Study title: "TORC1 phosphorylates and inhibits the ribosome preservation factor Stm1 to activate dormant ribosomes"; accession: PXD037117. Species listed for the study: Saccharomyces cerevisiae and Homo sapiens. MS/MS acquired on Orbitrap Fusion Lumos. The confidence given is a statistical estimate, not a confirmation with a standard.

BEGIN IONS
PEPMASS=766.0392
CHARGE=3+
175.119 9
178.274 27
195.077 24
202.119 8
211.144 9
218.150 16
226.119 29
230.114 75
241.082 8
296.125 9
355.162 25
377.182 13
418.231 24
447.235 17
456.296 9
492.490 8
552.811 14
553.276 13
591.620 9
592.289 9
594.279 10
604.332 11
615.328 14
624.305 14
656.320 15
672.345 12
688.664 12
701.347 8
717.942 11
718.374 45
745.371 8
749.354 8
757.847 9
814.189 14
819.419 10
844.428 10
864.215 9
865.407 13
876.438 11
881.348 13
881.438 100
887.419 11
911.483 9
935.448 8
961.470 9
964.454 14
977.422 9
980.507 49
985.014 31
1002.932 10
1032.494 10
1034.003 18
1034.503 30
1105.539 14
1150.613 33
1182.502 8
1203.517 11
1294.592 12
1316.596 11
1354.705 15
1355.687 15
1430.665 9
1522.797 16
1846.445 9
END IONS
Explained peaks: 218.150 is y2 +AK | 418.231 is y4 +AE | 604.332 is y6 +SV | 718.374 is y7 +N | 881.438 is y8 +Y | 980.507 is y9 +V | 1150.613 is y11 +GL | 1354.705 is y13 +GF | 1034.003 is y20^2+ | 230.114 is b2 +TQ | 377.182 is b3 +F | 1203.517 is b12 | 1316.596 is b13 +L | 701.347 is y7-NH3 | 1522.797 is y15-H3PO4 | 911.483 is y19-H3PO4^2+ | 985.014 is y20-H3PO4^2+ | 745.371 is b8-H3PO4 | 844.428 is b9-H3PO4 | 1105.539 is b12-H3PO4 | 553.276 is b12-H3PO4^2+ | 202.119 is a2 | 1034.503 is y20^2+ 13C | 1355.687 is y13 13C
Best match: TQFGGGKS[Phospho]VGFGLVYNSVAEAK, 0.99
PTMs: phosphorylation on S8 | Molecular formula: C100H155N26O34P | Backbone bonds with an ion: 11 of 21 | Precursor neutral mass: 2295.096 Da